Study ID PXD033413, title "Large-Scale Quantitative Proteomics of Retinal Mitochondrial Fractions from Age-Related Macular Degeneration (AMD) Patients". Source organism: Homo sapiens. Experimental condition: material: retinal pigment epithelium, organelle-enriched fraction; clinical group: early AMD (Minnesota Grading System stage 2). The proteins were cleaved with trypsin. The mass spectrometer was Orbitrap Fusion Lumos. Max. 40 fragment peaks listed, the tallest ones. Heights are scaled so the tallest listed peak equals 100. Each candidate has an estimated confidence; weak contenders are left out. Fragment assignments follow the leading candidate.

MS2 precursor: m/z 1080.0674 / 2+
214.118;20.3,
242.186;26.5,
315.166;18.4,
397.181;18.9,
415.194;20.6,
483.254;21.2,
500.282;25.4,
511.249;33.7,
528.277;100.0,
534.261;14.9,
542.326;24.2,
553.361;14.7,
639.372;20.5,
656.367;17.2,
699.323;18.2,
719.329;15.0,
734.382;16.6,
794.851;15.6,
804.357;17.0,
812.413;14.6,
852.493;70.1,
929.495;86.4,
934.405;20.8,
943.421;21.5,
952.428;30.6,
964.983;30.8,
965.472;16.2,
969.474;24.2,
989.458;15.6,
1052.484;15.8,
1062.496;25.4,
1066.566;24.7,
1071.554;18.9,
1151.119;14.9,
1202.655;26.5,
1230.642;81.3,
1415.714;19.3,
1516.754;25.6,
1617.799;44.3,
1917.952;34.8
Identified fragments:
| m/z | ion |
|---|---|
| 929.495 | y9 |
| 1066.566 | y10 |
| 1415.714 | y13 |
| 1516.754 | y14 |
| 1617.799 | y15 |
| 1917.952 | y19 |
| 242.186 | b2 |
| 542.326 | b6 |
| 1230.642 | b12 |
| 964.983 | b19^2 |
| 656.367 | y6-H2O |
| 734.382 | b15-H2O^2 |
| 1202.655 | a12 |
| 1071.554 | parent-NH3^2 |
| 315.166 | VQS internal |
| 483.254 | PGTVQ internal |
Potential peptides:
#1 LKGSGVTTYSVHPGTVQSELV, probability 90%
Formula: C95H155N25O32
Calculated monoisotopic mass: 2158.1270 Da
Error: -3.1 ppm
Explained intensity: 46%
Cleavages seen: 7 of 20
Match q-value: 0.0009
Precursor neutral mass: 2158.120 Da
Termini: one end was not made by the enzyme
Order not fixed by the main ion series: L1-K2, G3-V6, Y9-V11, P13-E19, L20-V21